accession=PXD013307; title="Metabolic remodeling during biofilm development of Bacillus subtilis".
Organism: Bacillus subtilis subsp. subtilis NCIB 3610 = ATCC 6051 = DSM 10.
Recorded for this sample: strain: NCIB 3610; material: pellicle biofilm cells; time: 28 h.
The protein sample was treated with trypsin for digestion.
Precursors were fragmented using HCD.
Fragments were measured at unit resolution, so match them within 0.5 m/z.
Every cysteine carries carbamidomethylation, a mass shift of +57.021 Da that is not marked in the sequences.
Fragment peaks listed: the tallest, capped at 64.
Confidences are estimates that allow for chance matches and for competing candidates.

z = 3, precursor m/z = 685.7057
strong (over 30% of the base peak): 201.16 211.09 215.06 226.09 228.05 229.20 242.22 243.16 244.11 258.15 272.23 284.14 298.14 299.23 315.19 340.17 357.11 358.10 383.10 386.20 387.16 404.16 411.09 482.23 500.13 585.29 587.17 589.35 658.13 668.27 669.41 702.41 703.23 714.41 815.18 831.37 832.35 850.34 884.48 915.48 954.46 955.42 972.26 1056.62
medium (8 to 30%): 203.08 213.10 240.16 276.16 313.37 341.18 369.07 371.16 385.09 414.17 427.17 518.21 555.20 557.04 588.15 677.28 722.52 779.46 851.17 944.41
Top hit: LNEAAIKLEEIENALQEK 99%
Mods: none
Calculated monoisotopic mass: 2054.0895 Da
Precursor mass error: +2.8 ppm
Matched intensity: 19%
Cleavages seen: 10 of 17
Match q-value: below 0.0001
Protein match: ESX secretion system protein YueB (yueB, O32101)
Position in protein: 559-576
Annotation:
276.16  y2+
404.16  y3+
702.41  y6+
831.37  y7+
944.41  y8+
722.52  y12++
850.34  y15++
228.05  b2+
357.11  b3+
371.16  b7++
427.17  b8++
677.28  b12++